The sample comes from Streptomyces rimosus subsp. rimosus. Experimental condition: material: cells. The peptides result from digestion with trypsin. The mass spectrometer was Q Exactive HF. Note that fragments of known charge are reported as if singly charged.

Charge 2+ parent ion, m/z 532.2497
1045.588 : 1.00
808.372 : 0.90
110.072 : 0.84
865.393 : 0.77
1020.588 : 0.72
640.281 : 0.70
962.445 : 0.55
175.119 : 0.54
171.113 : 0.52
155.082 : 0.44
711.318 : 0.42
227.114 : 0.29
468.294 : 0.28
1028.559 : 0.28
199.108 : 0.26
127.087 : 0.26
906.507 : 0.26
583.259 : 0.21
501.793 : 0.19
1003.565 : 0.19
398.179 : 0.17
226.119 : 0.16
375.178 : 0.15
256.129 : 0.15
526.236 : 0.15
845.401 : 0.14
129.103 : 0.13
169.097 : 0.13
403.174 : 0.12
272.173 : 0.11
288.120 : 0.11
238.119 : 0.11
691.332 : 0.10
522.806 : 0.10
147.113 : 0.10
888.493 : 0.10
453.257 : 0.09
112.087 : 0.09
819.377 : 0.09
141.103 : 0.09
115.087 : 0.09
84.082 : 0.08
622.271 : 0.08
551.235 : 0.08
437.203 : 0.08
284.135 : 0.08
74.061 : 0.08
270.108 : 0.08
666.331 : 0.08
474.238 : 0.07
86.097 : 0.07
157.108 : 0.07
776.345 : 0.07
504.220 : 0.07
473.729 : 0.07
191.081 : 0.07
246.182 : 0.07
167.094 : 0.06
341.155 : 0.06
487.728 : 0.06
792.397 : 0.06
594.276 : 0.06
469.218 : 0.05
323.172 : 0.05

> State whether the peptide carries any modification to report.
Nope.

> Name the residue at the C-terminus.
That is alanine (A).

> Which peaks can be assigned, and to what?
227.11 y2 +HA
284.14 y3 +G
341.16 y4 +G
398.18 y5 +G
469.22 y6 +A
526.24 y7 +G
583.26 y8 +G
640.28 y9 +G
711.32 y10 +A
808.37 y11 +P
865.39 y12 +G
962.45 y13 +P
199.11 b2 +TP
256.13 b3 +G
487.73 b13++
238.12 b3-H2O
819.38 b12-H2O
74.06 a1
171.11 a2
127.09 internal PG-CO
141.10 internal PA-CO
155.08 internal PG
169.10 internal PA
226.12 internal GPA
323.17 internal PGPA
110.07 imm. H

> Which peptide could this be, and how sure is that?
TPGPAGGGAGGGHA
Est. probability: 99%

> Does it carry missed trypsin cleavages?
None present.

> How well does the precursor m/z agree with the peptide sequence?
A theoretical m/z of 532.2494 puts the error at +0.5 ppm.